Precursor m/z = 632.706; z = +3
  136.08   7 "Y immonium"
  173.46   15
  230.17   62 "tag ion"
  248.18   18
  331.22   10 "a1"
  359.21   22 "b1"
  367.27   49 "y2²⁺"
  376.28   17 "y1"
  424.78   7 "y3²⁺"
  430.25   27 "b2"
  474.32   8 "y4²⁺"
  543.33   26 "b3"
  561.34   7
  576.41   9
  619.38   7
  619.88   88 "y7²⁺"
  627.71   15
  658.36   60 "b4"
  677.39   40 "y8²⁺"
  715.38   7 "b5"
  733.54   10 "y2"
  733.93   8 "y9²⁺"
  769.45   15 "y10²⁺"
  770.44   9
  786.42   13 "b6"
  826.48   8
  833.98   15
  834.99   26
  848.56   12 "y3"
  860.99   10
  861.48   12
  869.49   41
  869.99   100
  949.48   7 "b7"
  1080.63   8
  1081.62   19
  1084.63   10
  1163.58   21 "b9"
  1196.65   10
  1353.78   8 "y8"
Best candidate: [TMT6plex]-EAIDGAYVDK[TMT6plex]K[TMT6plex] - 99%
Mods: a TMT 6/10/11-plex tag on the N-terminus, a TMT 6/10/11-plex tag on K10 and a TMT 6/10/11-plex tag on K11; Formula: C77[13C]12H145N16[15N]3O25; Calculated monoisotopic mass: 1895.0973 Da; Cleavages seen: 10 of 10; Species: Arabidopsis thaliana; Neutral mass: 1895.096 Da

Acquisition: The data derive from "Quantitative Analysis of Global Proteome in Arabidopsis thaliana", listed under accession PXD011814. The sample was obtained from Arabidopsis thaliana. The sample: material: seedling. Enzymatic digestion was performed using trypsin. Instrument: Q Exactive (fragmentation by HCD).